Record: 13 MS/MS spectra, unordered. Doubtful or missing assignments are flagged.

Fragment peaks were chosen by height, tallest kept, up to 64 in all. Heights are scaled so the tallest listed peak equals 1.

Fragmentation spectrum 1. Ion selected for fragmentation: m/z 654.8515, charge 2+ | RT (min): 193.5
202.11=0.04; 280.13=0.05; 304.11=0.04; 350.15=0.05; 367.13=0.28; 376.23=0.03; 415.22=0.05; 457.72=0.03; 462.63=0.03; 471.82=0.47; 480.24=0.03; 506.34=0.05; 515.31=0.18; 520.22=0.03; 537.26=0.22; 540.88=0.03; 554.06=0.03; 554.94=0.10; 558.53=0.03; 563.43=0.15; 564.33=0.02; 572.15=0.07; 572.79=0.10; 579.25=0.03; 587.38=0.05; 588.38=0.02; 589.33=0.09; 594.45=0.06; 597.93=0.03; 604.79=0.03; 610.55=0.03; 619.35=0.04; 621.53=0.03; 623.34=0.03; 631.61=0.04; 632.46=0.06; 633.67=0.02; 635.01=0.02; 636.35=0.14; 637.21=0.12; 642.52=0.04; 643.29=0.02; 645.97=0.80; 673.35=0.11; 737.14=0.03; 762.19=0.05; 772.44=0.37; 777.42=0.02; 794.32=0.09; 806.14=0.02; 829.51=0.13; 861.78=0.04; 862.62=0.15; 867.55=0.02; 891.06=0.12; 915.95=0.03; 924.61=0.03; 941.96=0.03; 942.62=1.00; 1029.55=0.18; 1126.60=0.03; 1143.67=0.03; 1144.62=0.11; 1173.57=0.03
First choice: (+229.16)-DGIGTVGISNF
Confidence: almost certain
Not ruled out: none found
Error: -3.0 ppm; Observed mass: 1307.688 Da; Residues the ladder does not order: D1-I3, G4-T5
Peak identities: 280.13 y2; 350.15 y3-NH3; 367.13 y3; 480.24 y4; 515.31 b3; 520.22 y5-NH3; 537.26 y5; 619.35 y6-NH3; 636.35 y6; 645.97 p-H2O(2+); 673.35 b5; 772.44 b6; 777.42 y8-NH3; 794.32 y8; 829.51 b7; 924.61 b8-H2O; 942.62 b8; 1029.55 b9; 1126.60 b10-NH3; 1143.67 b10

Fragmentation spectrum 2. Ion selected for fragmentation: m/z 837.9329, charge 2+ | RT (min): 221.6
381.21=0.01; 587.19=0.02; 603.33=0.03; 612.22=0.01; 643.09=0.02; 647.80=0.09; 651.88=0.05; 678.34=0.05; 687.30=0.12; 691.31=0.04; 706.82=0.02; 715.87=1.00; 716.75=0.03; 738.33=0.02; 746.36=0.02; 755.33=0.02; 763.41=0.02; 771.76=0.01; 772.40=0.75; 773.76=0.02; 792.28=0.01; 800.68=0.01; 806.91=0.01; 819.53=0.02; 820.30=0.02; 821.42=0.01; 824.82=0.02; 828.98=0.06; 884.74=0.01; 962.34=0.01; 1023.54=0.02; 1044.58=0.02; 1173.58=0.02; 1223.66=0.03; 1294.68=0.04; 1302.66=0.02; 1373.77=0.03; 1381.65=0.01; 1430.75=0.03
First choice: (+229.16)-LLQTDDEEEAGLL
Confidence: highly likely
Not ruled out: none found
Error: -3.0 ppm; Observed mass: 1673.851 Da; Residues the ladder does not order: L1-E7
Peak identities: 772.40 a5 or b12(2+); 828.98 p-H2O(2+); 1044.58 b7; 1173.58 b8; 1302.66 b9; 1373.77 b10; 1430.75 b11

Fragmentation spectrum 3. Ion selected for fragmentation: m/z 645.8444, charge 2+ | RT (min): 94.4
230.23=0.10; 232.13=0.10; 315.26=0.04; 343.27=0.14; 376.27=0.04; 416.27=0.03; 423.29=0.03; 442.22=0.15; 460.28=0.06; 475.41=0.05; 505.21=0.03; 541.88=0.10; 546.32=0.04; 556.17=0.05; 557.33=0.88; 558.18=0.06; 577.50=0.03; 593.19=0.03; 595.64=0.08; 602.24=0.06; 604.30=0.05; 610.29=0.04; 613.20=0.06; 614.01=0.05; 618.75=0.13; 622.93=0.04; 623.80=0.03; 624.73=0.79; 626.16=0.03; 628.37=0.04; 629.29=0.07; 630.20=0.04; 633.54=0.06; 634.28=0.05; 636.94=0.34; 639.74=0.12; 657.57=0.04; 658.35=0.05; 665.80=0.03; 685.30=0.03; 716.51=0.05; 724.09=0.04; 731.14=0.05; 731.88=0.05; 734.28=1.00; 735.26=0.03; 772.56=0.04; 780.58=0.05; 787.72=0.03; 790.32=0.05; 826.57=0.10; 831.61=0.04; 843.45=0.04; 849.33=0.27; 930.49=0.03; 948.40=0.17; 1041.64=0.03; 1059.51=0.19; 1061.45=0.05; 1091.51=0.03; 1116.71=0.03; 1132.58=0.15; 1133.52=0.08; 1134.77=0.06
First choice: (+229.16)-LVN(+0.98)GASASEGR
Confidence: almost certain
Not ruled out: none found
Error: -2.8 ppm; Observed mass: 1289.674 Da; Residues the ladder does not order: G4-A5, S8-E9, G10-R11
Peak identities: 232.13 y2; 315.26 a1; 343.27 b1; 442.22 b2; 557.33 b3; 558.18 b3+i; 636.94 p-H2O(2+); 685.30 b5; 734.28 y8; 735.26 y8+i; 772.56 b6; 843.45 b7; 849.33 y9; 948.40 y10; 1059.51 b9

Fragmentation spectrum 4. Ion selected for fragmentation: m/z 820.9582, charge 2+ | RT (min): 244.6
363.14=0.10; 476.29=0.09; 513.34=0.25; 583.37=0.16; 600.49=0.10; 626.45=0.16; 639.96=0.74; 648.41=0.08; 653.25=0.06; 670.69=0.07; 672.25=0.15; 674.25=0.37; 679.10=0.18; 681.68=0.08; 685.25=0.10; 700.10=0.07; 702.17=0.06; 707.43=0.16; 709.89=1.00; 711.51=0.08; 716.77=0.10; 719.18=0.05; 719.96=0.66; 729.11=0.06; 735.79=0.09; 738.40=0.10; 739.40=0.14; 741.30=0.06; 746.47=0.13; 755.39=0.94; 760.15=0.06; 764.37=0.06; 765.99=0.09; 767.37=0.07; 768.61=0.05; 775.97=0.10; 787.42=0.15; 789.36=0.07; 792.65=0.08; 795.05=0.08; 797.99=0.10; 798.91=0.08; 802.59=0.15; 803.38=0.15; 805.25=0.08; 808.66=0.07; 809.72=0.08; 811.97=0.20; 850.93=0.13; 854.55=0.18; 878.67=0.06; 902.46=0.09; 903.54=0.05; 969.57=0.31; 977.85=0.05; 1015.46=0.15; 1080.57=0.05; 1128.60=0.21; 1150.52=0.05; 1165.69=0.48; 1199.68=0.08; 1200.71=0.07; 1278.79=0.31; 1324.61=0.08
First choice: (+229.16)-SPVLLDDPVLC(+57.02)AI
Confidence: almost certain
Not ruled out: none found
Error: -2.4 ppm; Observed mass: 1639.902 Da; Residues the ladder does not order: P2-V3, P8-V9, C11-I13
Peak identities: 363.14 y3; 476.29 y4; 513.34 b3; 626.45 b4; 672.25 y6; 711.51 a5; 739.40 b5; 787.42 y7; 811.97 p-H2O(2+); 854.55 b6; 902.46 y8; 903.54 y8+i; 969.57 b7; 1015.46 y9; 1128.60 y10; 1165.69 b9; 1278.79 b10; 1324.61 y12

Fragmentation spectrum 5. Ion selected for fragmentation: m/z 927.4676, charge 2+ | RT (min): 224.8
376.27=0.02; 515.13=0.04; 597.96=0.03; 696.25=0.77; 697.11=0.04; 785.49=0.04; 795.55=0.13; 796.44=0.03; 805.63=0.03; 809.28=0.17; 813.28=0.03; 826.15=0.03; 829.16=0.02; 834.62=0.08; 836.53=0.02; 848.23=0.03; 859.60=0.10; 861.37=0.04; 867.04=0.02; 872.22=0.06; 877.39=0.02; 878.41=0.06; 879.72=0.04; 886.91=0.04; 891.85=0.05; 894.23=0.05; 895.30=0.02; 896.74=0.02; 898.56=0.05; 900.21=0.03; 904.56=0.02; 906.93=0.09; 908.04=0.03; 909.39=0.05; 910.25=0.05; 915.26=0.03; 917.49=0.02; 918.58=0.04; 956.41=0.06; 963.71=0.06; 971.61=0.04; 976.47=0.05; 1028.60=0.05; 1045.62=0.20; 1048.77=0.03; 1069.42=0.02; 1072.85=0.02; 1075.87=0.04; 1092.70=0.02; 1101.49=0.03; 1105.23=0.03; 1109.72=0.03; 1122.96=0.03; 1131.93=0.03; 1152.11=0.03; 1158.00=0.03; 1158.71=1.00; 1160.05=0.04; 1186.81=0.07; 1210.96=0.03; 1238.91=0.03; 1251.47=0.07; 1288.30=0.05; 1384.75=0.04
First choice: (+229.16)-AGLQGELFLPEC(+57.02)QY
Confidence: more likely than not
Not ruled out: none found
Observed mass: 1852.921 Da
Peak identities: 696.25 y5; 697.11 y5+i; 785.49 b6; 809.28 y6; 898.56 b7; 956.41 y7; 1028.60 b8-NH3; 1045.62 b8; 1069.42 y8; 1158.71 b9; 1384.75 b11

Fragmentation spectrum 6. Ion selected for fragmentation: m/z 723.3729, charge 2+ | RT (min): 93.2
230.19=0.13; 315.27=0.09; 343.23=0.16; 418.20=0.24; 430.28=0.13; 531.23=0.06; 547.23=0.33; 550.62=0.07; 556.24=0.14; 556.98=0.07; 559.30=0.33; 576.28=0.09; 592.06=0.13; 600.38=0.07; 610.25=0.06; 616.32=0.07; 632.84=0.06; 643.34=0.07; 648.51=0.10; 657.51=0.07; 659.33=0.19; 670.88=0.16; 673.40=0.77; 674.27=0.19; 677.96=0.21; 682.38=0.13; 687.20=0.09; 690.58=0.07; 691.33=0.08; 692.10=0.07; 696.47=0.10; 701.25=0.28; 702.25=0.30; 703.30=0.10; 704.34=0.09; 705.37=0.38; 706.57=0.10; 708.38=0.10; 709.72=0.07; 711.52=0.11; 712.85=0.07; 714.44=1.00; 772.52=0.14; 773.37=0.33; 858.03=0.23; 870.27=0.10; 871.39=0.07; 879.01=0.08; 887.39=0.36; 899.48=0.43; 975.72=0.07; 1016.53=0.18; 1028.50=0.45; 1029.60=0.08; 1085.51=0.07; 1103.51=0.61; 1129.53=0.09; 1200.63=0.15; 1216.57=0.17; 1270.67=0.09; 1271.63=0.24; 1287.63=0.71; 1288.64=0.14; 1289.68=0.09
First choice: (+229.16)-LSENPEETAAR
Confidence: almost certain
Not ruled out: none found
Error: -3.3 ppm; Observed mass: 1444.731 Da; Residues the ladder does not order: P5-E6
Peak identities: 315.27 a1; 343.23 b1; 418.20 y4; 430.28 b2; 531.23 a3; 547.23 y5; 559.30 b3; 659.33 y6-NH3; 673.40 b4; 674.27 b4+i; 714.44 p-H2O(2+); 773.37 y7; 887.39 y8; 899.48 b6; 1016.53 y9; 1028.50 b7; 1029.60 b7+i; 1085.51 y10-H2O; 1103.51 y10; 1129.53 b8; 1200.63 b9; 1271.63 b10

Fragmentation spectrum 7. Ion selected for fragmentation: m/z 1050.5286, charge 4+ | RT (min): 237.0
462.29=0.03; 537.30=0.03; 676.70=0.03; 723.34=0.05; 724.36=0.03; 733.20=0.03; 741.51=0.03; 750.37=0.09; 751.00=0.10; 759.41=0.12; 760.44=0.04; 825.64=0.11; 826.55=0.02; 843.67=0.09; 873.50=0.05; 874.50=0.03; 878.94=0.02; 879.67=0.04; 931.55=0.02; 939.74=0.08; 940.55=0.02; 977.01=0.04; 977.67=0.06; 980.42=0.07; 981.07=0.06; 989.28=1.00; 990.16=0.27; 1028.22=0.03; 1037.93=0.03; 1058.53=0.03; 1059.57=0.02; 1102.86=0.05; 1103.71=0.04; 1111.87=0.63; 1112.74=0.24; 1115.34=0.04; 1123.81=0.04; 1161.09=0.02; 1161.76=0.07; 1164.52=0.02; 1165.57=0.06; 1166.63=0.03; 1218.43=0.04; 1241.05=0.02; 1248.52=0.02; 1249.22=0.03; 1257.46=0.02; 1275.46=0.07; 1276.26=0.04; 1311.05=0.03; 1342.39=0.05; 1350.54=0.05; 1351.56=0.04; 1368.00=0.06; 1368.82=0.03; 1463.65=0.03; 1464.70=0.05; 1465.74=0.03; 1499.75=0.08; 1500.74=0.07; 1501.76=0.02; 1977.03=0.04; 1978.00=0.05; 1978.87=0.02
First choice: (+229.16)-LFATEATSDWLNANNVPATPVAWPSQEGQNPSLSSIR with an M+1 precursor
Confidence: about even
Not ruled out: (+229.16)-LFATEATSDWLNANN(+0.98)VPATPVAWPSQEGQNPSLSSIR - less likely; (+229.16)-LFATEATSDWLNAN(+0.98)NVPATPVAWPSQEGQNPSLSSIR - less likely; (+229.16)-LFATEATSDWLN(+0.98)ANNVPATPVAWPSQEGQNPSLSSIR - less likely
Observed mass: 4198.085 Da (M+1 peak)
Peak identities under the best match: 750.37 y14(2+); 759.41 y7; 760.44 y7+i; 825.64 b13(2+); 843.67 y15(2+); 873.50 y8; 874.50 y8+i; 878.94 y16(2+); 939.74 b15(2+); 977.01 y18(2+); 989.28 b16(2+); 1058.53 y10; 1111.87 y21(2+); 1161.09 y22(2+); 1165.57 b9; 1166.63 b9+i; 1464.70 b11; 1465.74 b11+i; 1499.75 y14; 1500.74 y14+i; 1977.03 b16; 1978.00 b16+i

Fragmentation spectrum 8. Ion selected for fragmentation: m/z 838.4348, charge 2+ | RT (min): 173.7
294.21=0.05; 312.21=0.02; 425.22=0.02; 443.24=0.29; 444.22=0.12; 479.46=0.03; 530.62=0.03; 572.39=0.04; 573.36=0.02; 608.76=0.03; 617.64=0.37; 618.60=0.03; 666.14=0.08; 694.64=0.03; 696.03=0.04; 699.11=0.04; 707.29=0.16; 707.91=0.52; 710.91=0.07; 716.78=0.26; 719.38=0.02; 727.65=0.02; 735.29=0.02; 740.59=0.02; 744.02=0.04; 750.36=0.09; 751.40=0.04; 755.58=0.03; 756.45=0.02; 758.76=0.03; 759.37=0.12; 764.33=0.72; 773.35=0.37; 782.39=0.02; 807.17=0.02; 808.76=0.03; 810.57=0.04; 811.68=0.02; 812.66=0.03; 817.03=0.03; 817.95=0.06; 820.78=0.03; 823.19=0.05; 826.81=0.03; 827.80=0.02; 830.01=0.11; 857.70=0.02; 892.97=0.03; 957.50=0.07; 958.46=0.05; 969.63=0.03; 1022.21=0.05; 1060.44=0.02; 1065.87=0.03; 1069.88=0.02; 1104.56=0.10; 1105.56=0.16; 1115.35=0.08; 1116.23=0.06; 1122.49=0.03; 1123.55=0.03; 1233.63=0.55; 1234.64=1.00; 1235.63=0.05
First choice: (+229.16)-HQSGGNFFEPTLL
Confidence: almost certain
Not ruled out: none found
Error: -1.1 ppm; Observed mass: 1674.855 Da; Residues the ladder does not order: H1-N6, P10-T11
Peak identities: 425.22 y4-H2O; 443.24 y4; 444.22 y4+i; 572.39 y5; 617.64 b9(2+); 716.78 b11(2+); 719.38 y6; 773.35 b12(2+); 810.57 b6; 811.68 b6+i; 957.50 b7; 958.46 b7+i; 1104.56 b8; 1233.63 b9

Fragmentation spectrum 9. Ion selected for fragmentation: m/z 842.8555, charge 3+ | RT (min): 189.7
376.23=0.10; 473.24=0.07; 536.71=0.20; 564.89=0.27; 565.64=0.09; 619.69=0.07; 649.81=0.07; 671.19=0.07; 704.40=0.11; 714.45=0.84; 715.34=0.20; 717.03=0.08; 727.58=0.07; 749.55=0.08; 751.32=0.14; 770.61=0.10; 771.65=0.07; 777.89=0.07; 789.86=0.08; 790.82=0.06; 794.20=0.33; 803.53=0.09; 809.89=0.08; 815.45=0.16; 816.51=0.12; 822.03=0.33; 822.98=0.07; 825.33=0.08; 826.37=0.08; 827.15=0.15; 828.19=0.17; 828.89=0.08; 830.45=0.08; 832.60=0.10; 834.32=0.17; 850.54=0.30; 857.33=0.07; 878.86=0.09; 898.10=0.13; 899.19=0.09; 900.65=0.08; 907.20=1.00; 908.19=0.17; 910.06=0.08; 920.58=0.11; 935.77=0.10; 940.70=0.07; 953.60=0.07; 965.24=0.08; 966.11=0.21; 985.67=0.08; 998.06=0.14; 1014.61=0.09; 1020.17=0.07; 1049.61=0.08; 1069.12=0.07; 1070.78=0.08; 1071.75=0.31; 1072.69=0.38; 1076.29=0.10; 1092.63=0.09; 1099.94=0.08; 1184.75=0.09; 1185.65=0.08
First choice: (+229.16)-VTILNGASQDLIPQ(+0.98)LK(+229.16)K(+229.16)
Confidence: highly likely
Not ruled out: none found
Error: +1.8 ppm; Observed mass: 2525.545 Da; Residues the ladder does not order: T2-L4, S8-D10, P13-K16
Peak identities: 376.23 y1; 536.71 y5(2+); 649.81 y7(2+); 671.19 b11(2+); 815.45 y10(2+); 850.54 y11(2+); 878.86 y12(2+); 935.77 y13(2+); 1072.69 y5; 1076.29 b16(2+); 1099.94 y16(2+)

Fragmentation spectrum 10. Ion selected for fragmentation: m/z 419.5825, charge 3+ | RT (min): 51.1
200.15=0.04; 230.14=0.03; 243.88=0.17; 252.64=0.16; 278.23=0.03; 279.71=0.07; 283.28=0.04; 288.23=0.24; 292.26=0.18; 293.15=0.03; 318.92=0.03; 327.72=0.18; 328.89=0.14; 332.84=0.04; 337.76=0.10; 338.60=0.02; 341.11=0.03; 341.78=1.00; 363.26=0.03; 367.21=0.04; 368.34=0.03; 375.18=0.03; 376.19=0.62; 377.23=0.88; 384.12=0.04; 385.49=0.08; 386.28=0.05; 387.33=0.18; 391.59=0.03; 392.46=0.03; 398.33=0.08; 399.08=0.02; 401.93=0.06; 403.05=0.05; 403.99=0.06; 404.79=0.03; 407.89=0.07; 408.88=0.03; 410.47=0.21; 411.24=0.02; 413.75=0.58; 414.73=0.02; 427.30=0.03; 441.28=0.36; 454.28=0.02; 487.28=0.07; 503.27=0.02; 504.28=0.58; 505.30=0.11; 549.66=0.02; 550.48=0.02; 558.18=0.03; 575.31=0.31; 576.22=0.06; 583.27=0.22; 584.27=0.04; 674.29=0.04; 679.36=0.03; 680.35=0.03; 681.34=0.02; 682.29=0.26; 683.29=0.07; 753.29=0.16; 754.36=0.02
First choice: (+229.16)-HSEVAQK(+229.16)
Confidence: almost certain
Not ruled out: none found
Error: -2.7 ppm; Observed mass: 1255.726 Da; Residues the ladder does not order: none
Peak identities: 252.64 y2(2+); 288.23 y3(2+); 292.26 b3(2+); 337.76 y4(2+); 341.78 b4(2+); 367.21 b1; 376.19 y1; 377.23 b5(2+); 413.75 p-H2O(3+); 441.28 b6(2+); 454.28 b2; 487.28 y2-NH3; 504.28 y2; 505.30 y2+i; 575.31 y3; 576.22 y3+i; 583.27 b3; 584.27 b3+i; 674.29 y4; 682.29 b4; 683.29 b4+i; 753.29 b5; 754.36 b5+i

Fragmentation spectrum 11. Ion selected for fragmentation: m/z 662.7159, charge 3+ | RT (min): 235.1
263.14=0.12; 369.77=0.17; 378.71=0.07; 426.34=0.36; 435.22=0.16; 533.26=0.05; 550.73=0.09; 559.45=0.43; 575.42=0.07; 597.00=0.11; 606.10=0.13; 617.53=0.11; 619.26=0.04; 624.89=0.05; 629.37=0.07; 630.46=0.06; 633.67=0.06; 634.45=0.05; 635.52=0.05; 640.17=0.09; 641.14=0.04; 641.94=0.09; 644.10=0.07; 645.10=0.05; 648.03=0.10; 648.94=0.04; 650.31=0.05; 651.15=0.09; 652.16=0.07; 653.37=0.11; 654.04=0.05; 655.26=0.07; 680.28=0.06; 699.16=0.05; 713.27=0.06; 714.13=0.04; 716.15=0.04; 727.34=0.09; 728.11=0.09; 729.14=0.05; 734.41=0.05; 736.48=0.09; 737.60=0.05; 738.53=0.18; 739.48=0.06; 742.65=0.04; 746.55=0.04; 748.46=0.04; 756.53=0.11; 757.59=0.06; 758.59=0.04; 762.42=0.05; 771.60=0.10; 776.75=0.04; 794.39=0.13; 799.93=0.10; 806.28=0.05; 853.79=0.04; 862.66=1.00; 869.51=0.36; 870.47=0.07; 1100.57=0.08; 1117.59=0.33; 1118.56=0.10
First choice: (+229.16)-SLPQTIPLLNFNRPF
Confidence: almost certain
Not ruled out: none found
Error: -2.1 ppm; Observed mass: 1985.126 Da; Residues the ladder does not order: S1-T5, P7-L9, N12-R13, P14-F15
Peak identities: 263.14 y2; 435.22 b6(2+); 533.26 y4; 559.45 y9(2+); 597.00 b9(2+); 654.04 b10(2+); 680.28 y5; 727.34 b11(2+); 756.53 b5; 757.59 b5+i; 794.39 y6; 862.66 b13(2+); 869.51 b6; 870.47 b6+i; 1100.57 y9-NH3; 1117.59 y9; 1118.56 y9+i

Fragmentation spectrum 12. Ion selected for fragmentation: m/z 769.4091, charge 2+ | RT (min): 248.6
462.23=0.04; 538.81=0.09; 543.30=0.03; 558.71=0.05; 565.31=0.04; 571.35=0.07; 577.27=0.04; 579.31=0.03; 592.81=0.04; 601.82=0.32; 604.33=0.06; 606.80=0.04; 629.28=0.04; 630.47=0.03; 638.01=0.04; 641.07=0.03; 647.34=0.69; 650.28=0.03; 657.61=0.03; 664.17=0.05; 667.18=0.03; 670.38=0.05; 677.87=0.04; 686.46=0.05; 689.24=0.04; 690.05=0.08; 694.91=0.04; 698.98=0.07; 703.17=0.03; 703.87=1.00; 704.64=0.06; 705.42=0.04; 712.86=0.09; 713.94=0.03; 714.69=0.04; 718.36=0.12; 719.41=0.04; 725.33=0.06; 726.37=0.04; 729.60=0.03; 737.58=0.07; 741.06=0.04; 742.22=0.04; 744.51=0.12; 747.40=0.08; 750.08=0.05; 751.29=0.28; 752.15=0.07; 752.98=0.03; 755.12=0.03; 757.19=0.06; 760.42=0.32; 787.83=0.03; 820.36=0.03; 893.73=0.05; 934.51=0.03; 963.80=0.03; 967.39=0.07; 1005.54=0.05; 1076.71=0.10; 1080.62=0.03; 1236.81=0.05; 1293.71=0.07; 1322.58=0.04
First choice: (+229.16)-DLLFTDAAC(+57.02)GLL
Confidence: highly likely
Not ruled out: none found
Error: -1.6 ppm; Observed mass: 1536.804 Da; Residues the ladder does not order: D1-L2, T5-D6
Peak identities: 462.23 y4; 543.30 a3; 571.35 b3; 604.33 y6; 718.36 b4; 760.42 p-H2O(2+); 820.36 y8; 934.51 b6; 967.39 y9; 1005.54 b7; 1076.71 b8; 1080.62 y10; 1236.81 b9; 1293.71 b10

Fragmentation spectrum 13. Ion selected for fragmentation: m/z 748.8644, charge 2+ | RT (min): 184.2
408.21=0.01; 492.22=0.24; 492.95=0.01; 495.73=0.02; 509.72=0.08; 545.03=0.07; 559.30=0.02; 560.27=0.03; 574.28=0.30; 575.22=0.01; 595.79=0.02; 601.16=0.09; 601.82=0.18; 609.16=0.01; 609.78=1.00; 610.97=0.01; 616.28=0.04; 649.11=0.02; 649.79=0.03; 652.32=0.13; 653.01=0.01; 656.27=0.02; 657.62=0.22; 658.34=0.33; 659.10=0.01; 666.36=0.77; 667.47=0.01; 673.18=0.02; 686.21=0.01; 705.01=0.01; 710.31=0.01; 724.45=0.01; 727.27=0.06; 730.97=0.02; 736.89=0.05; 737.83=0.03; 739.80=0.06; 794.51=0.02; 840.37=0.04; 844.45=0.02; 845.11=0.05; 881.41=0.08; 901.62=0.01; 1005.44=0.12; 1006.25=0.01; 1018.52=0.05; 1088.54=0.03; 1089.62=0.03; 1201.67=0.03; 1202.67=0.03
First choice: (+229.16)-FDPYEHEALF
Confidence: almost certain
Not ruled out: none found
Error: -2.9 ppm; Observed mass: 1495.714 Da; Residues the ladder does not order: F1-D2, P3-E5
Peak identities: 492.22 b2; 509.72 b6(2+); 574.28 b7(2+); 609.78 b8(2+); 616.28 y5; 666.36 b9(2+); 727.27 y6-H2O; 739.80 p-H2O(2+); 881.41 b5; 1005.44 y8; 1006.25 y8+i; 1018.52 b6

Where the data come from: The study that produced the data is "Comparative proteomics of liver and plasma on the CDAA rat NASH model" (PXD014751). The specimen is from Rattus norvegicus. Conditions of this sample: strain: Han Wistar (RjHan:WI); time: 12 weeks on diet; diet: CDAA and CSAA animals mixed in one TMT plex. The protease here was trypsin. Acquisition details: instrument Orbitrap Fusion Lumos, fragmentation CID. The fragment scans are low resolution (about ±0.5 m/z).